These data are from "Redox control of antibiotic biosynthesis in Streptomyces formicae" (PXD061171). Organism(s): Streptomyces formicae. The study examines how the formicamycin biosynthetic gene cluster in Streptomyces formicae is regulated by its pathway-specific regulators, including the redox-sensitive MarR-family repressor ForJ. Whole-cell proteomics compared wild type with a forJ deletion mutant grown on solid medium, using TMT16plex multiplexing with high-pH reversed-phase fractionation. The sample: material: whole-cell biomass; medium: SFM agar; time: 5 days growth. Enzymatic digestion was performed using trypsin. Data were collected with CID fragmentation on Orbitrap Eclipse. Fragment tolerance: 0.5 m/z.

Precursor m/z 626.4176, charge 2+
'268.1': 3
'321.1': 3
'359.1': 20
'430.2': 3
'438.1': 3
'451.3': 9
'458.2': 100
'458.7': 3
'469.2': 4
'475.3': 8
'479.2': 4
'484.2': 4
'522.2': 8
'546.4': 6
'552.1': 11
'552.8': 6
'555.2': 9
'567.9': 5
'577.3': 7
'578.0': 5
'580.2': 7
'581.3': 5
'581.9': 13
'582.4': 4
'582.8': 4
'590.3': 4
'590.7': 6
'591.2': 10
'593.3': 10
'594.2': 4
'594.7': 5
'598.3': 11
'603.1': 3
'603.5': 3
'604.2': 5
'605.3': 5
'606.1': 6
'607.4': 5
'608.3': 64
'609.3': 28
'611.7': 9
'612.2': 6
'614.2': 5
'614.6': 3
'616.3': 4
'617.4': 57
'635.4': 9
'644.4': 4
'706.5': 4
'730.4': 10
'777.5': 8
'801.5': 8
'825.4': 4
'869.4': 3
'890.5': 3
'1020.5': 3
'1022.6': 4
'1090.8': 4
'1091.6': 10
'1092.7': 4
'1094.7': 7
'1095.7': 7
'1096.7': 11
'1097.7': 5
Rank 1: [TMTpro]-GIAALAK[TMTpro] [tentative, 50%] / [TMTpro]-GLAALAK[TMTpro] [tentative, 50%]
Peak labels for the first candidate: y1 (451.3), y2 (522.2), y3 (635.4), y4 (706.5), y5 (777.5), y6 (890.5), b2 (475.3), b3 (546.4), b5 (730.4), b6 (801.5)